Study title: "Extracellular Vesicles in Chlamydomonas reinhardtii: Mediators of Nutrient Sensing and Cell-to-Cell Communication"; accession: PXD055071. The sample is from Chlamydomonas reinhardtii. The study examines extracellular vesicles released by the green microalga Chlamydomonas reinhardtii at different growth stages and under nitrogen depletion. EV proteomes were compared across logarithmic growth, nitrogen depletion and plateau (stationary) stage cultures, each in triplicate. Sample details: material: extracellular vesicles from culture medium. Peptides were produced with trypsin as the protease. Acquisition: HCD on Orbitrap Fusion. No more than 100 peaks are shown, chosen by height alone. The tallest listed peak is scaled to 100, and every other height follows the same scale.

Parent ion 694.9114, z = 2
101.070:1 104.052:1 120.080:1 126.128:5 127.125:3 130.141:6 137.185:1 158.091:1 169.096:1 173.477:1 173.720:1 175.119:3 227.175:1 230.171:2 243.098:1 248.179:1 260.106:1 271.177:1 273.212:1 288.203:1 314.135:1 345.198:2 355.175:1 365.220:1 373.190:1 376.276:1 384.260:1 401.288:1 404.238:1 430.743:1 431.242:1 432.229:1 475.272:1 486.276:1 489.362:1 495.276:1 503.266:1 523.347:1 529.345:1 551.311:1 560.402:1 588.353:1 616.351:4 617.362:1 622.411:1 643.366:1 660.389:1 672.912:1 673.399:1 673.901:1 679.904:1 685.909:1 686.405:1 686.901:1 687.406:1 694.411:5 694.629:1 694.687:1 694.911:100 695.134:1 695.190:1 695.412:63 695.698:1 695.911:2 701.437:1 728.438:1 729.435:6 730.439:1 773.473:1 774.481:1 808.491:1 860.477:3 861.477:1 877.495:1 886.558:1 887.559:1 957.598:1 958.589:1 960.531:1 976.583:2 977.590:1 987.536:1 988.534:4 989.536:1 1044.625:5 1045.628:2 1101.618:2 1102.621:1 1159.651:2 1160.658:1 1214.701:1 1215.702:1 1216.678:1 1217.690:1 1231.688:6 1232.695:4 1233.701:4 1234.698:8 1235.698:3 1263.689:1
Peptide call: [+229.1629]-DSALIMQLLR
Chance of being right: 99%
PTMs: a TMT 6/10/11-plex tag on the N-terminus; Precursor error: +1.6 ppm; Explained intensity: 82%; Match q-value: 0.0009; Organism: Chlamydomonas reinhardtii; Observed mass: 1387.808 Da
Fragment annotation: 101.07 is Q immonium, 104.05 is M immonium, 126.13 is tag reporter, 127.13 is tag reporter, 130.14 is tag reporter, 158.09 is y1-NH3, 175.12 is y1, 227.18 is internal LI, 230.17 is tag ion, 260.11 is internal MQ, 271.18 is y2-NH3, 288.20 is y2, 345.20 is b1, 373.19 is internal IMQ, 384.26 is y3-NH3, 401.29 is y3, 404.24 is a2, 432.23 is b2, 475.27 is a3, 486.28 is internal LIMQ, 503.27 is b3, 529.35 is y4, 588.35 is a4, 616.35 is b4, 643.37 is y5-NH3, 660.39 is y5, 685.91 is prec-H2O²⁺, 686.41 is prec-H2O²⁺ isotope, 686.90 is prec-H2O²⁺ 2nd isotope, 687.41 is prec-H2O²⁺ 3rd isotope, 694.91 is prec²⁺, 695.41 is prec²⁺ isotope, 695.91 is prec²⁺ 2nd isotope, 701.44 is a5, 729.44 is b5, 730.44 is b5 isotope, 773.47 is y6, 774.48 is y6 isotope, 860.48 is b6, 861.48 is b6 isotope, 886.56 is y7, 887.56 is y7 isotope, 957.60 is y8, 988.53 is b7, 989.54 is b7 isotope, 1044.63 is y9, 1045.63 is y9 isotope, 1101.62 is b8, 1102.62 is b8 isotope, 1214.70 is b9, 1215.70 is b9 isotope